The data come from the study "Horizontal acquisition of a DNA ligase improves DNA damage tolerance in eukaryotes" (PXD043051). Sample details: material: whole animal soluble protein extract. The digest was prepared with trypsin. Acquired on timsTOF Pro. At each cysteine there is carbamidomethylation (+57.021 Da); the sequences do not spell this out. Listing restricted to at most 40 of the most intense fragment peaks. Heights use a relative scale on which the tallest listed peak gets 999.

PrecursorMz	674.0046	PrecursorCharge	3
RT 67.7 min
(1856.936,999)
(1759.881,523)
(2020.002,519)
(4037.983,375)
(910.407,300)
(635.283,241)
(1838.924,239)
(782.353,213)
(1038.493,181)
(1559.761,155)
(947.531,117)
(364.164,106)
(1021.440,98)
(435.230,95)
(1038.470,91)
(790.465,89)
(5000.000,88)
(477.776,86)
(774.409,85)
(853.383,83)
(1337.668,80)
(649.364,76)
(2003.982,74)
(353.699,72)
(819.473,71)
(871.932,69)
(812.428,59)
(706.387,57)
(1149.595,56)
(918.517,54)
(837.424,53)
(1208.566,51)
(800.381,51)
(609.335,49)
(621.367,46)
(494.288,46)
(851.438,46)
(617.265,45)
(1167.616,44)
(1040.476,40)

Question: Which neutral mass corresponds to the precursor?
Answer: In daltons, 2018.992, from (m/z − 1.00728) × 3.

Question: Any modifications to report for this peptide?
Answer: No reportable modification.

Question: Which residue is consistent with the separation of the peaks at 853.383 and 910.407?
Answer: For a gap of 57.024, the match is glycine (G), with residue mass 57.021.

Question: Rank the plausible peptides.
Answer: YPSLTLHGIQGAFDGVGCK - 99%

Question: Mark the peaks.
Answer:
364.164 → y3
435.230 → b8++
617.265 → y6-H2O
635.283 → y6
649.364 → PSLTLH internal
782.353 → y7
812.428 → b7
851.438 → b8-H2O
853.383 → y8
871.932 → y17-NH3++
910.407 → y9
1021.440 → y10-NH3
1038.470 → y10
1149.595 → b11-H2O
1167.616 → b11
1208.566 → y12
1559.761 → y15
1759.881 → y17
1838.924 → y18-H2O
1856.936 → y18
2020.002 → precursor

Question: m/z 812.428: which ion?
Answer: The ion b7 gives the peak at m/z 812.428; it corresponds to the first 7 residues (YPSLTLH), charge 1+.

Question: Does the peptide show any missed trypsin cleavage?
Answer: None present.